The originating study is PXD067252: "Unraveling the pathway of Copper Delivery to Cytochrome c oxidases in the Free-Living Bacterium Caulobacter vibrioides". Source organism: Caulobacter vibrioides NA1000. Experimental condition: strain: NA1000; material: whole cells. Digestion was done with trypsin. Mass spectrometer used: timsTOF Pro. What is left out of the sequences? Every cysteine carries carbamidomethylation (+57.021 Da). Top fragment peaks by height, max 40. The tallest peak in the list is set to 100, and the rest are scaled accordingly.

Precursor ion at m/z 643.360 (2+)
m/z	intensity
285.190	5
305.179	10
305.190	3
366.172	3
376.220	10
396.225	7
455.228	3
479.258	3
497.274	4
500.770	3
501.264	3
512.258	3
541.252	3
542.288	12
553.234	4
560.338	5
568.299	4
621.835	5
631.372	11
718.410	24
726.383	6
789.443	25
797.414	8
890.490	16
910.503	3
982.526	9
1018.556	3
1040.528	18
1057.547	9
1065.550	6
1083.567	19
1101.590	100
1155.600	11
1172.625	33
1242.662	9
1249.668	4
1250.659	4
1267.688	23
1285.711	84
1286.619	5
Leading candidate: LAT[-18.0106]QTASAALASAK (fairly high)
Formula: C55H96N16O19
Monoisotopic mass: 1284.7038 Da
Backbone bonds with an ion: 11 of 13
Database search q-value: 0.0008
Protein: Multidrug resistance efflux pump (CCNA_02174, A0A0H3CA08)
Taxon: Caulobacter vibrioides
Observed mass: 1284.705 Da
Order not fixed by the main ion series: S12-K14
Labelled peaks:
ion	m/z
y3	305.18
y4	376.22
b4	396.23
b5-H2O	479.26
b5	497.27
y11-H2O(2+)	500.77
y11-NH3(2+)	501.26
y12-H2O(2+)	542.29
y6	560.34
b6	568.30
y7	631.37
y8	718.41
b8	726.38
y9	789.44
b9	797.41
y10	890.49
b10	910.50
y11	1018.56
y12-H2O	1083.57
y12	1101.59
y13-NH3	1155.60
y13	1172.63
prec	1285.71